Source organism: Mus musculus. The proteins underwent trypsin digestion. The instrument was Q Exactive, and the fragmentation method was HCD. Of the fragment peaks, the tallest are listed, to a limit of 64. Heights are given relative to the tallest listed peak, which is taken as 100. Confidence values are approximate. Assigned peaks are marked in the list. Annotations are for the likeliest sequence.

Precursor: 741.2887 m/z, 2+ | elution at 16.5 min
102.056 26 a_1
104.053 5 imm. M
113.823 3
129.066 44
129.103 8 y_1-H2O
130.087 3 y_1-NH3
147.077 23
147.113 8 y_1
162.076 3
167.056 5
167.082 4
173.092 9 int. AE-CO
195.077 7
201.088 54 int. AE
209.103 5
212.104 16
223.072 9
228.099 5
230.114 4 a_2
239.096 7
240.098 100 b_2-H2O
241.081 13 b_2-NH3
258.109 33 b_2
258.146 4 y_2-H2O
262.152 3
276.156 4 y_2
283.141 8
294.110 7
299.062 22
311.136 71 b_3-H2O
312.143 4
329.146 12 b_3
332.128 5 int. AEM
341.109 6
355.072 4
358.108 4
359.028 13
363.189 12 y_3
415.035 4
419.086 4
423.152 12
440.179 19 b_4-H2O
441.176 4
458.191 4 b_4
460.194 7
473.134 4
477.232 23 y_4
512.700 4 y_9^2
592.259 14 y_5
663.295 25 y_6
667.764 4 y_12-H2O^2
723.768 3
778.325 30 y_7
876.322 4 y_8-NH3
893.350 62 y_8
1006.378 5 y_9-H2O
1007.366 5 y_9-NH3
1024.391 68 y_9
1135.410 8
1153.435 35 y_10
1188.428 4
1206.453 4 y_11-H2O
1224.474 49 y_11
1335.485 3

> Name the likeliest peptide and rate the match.
EQAEMDDADNSEK
ID confidence: confident, 99%

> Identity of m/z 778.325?
At m/z 778.325: y_7, corresponding to the last 7 residues (DADNSEK), charge 1+.

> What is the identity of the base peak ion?
m/z 240.098 is b_2-H2O: the first 2 residues (EQ), charge 1+ after loss of water.

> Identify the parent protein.
Serine/threonine-protein kinase PRP4 homolog (Prp4k, Q61136), residues 11 to 23 (not unique: other genes encoding it, 1).

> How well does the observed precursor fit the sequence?
By calculation the m/z is 741.2885, which means an error of +0.3 ppm.